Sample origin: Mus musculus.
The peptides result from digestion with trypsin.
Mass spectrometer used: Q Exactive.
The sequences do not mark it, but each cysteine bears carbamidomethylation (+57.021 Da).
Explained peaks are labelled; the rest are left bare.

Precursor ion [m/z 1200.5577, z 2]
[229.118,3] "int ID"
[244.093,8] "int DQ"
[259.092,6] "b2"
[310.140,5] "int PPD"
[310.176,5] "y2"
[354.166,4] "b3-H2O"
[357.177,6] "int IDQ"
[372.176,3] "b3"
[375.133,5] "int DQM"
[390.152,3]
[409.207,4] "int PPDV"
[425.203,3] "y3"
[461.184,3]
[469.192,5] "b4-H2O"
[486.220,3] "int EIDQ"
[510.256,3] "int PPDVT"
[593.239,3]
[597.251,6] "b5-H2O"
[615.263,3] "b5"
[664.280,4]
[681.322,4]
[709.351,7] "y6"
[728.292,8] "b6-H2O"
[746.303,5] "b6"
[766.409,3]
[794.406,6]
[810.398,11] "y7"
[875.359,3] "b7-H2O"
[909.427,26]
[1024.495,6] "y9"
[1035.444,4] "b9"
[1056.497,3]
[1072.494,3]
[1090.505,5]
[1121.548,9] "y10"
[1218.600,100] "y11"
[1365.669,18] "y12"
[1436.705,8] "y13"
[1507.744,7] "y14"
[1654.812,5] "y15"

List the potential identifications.
EEIDQMFAAFPPDVTGNLDYK (prob. 0.99)

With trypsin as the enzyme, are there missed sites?
The peptide contains none.